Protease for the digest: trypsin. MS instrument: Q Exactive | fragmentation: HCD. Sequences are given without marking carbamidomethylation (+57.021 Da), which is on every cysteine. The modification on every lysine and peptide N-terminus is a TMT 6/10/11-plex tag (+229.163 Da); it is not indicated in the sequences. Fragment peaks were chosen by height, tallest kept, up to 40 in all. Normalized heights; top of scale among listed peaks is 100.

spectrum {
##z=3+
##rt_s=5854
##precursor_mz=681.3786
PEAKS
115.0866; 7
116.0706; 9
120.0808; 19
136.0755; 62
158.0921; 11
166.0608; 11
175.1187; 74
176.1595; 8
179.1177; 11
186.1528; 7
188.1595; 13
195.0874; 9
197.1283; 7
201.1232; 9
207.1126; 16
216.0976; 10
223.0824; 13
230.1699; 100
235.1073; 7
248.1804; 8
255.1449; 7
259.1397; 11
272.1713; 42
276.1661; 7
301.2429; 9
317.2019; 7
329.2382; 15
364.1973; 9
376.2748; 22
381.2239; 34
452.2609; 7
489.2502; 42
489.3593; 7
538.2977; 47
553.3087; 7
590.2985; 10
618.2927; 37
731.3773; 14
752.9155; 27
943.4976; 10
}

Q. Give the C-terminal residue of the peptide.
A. R = arginine.

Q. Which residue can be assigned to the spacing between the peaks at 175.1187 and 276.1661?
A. Delta = 101.0474; match: threonine (T) (residue mass 101.0477).

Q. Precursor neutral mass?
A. Take the m/z, subtract 1.00728, multiply what remains by 3, and you get 2041.114 Da.

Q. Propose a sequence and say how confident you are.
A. SGDELTSLKDYVTR, high

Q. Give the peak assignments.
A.
136.0755  immonium Y
158.0921  y1-NH3
175.1187  y1
179.1177  y3-H2O++
201.1232  internal SL
230.1699  tag ion
259.1397  y2-NH3
276.1661  y2
317.2019  b1
489.2502  b3
538.2977  y4
590.2985  a4
618.2927  b4
731.3773  b5
752.9155  b10++

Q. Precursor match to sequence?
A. Compared with the calculated m/z (681.3772), the error amounts to +2.1 ppm.

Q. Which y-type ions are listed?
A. y1, y2 and y4.

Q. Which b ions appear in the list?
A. b1, b3, b4, b5 and b10.